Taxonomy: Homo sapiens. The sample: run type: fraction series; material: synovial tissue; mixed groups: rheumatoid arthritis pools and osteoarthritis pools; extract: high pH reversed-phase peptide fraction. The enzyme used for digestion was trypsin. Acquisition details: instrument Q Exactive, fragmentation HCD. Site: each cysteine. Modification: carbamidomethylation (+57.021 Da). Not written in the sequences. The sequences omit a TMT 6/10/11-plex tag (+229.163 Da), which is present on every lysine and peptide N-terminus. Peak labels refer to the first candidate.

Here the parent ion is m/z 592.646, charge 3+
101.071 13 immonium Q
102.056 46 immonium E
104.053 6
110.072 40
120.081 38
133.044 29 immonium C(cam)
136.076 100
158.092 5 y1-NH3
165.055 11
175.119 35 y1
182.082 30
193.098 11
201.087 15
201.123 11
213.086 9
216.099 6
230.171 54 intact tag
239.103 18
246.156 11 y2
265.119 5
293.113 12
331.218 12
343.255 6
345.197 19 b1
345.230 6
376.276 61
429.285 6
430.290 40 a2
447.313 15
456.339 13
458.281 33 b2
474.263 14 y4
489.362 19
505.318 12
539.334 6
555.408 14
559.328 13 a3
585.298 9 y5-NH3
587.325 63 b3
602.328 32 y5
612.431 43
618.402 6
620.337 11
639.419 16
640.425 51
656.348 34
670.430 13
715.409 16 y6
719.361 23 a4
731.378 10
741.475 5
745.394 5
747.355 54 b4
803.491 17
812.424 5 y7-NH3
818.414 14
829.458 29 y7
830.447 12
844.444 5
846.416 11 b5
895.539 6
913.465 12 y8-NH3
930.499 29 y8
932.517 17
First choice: DLECVTNLQEVAR (0.99)
Modified residues: only the fixed ones
Elemental formula: C71[13C]4H127N20[15N]O26S
Monoisotopic mass: 1774.9086 Da
Explained intensity: 44%
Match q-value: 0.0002
Protein match: Lysosomal protective protein (CTSA, P10619)
Residues: 253-265
Species: Homo sapiens
Precursor neutral mass: 1774.916 Da